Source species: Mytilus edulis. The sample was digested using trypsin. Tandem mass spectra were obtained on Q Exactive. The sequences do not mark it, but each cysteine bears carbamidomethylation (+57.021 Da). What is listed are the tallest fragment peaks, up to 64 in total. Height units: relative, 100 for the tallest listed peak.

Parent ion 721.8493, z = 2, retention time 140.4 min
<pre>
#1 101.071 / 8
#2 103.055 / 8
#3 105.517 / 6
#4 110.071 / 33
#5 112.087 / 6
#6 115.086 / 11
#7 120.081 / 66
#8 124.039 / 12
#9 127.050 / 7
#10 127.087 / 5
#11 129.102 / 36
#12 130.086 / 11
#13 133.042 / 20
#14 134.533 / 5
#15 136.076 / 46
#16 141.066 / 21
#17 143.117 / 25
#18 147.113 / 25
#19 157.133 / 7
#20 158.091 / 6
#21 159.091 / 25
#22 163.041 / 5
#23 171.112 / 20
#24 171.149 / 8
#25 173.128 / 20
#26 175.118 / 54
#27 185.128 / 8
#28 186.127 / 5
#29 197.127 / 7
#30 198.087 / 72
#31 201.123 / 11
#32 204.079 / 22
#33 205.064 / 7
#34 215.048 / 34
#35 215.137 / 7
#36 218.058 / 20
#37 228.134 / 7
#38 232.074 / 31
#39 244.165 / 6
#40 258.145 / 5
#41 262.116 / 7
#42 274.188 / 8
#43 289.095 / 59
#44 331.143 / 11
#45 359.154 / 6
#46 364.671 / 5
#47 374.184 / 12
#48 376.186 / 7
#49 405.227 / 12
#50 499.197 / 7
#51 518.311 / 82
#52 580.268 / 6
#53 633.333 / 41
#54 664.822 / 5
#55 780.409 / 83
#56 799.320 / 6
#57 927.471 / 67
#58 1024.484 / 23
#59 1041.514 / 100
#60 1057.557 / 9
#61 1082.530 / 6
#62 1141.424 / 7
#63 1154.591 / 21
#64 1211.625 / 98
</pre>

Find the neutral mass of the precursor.
Mass (neutral) 1441.684 Da, computed as (m/z − 1.00728) × 2.

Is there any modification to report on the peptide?
Modifications to report: none.

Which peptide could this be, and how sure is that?
#1 ACGLNFFDLMVR, 0.99

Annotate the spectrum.
1041.514 (y8) | 1211.625 (y10) | 780.409 (y6) | 518.311 (y4) | 927.471 (y7) | 120.081 (Imm-F) | 289.095 (b3) | 175.118 (y1) | 633.333 (y5) | 232.074 (b2) | 143.117 (GL-CO internal) | 1024.484 (y8-NH3) | 204.079 (a2) | 1154.591 (y9) | 171.112 (GL internal) | 133.042 (Imm-C(cam)) | 218.058 (CG internal) | 405.227 (y3) | 331.143 (CGL internal) | 274.188 (y2) | 376.186 (FDL internal) | 262.116 (NF internal) | 228.134 (LN internal) | 499.197 (b5-NH3) | 112.087 (Imm-R-NH3) | 158.091 (y1-NH3)

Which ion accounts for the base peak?
The signal at m/z 1041.514 corresponds to y8, namely the last 8 residues (NFFDLMVR), charge 1+.